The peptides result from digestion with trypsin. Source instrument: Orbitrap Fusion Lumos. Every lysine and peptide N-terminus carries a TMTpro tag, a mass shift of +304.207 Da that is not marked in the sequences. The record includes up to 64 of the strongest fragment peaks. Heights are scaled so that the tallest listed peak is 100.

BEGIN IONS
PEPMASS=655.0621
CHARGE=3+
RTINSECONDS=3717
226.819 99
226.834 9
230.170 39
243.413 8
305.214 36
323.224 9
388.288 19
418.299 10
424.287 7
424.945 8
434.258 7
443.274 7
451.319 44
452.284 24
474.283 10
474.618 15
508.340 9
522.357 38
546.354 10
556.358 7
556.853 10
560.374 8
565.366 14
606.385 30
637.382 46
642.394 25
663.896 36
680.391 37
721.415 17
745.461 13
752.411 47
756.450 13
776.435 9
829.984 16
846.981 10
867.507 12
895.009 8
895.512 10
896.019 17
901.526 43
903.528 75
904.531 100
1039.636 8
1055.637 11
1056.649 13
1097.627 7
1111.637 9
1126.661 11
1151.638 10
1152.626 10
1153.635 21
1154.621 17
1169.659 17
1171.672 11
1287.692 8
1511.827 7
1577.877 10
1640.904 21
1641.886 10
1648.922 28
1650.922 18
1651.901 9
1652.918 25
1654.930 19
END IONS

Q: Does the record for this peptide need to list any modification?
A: Yes. The peptide carries the following: deamidation on N6.

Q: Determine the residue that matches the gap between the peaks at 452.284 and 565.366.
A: The match is leucine or isoleucine (L/I): gap 113.082, residue mass 113.084.

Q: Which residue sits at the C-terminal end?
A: K, that is, lysine.

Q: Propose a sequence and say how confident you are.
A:
#1 FIDKVN[Deamidated]DAK - 99%

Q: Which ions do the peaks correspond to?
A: 305.214 is tag ion, 424.287 is a1+, 451.319 is y1+, 452.284 is b1+, 522.357 is y2+, 556.853 is b4++, 565.366 is b2+, 606.385 is b5++, 637.382 is y3+, 642.394 is y6++, 663.896 is b6++, 680.391 is b3+, 721.415 is b7++, 752.411 is y4+, 756.450 is y8++

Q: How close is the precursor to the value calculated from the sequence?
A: Computed m/z 655.0609, giving +1.9 ppm error.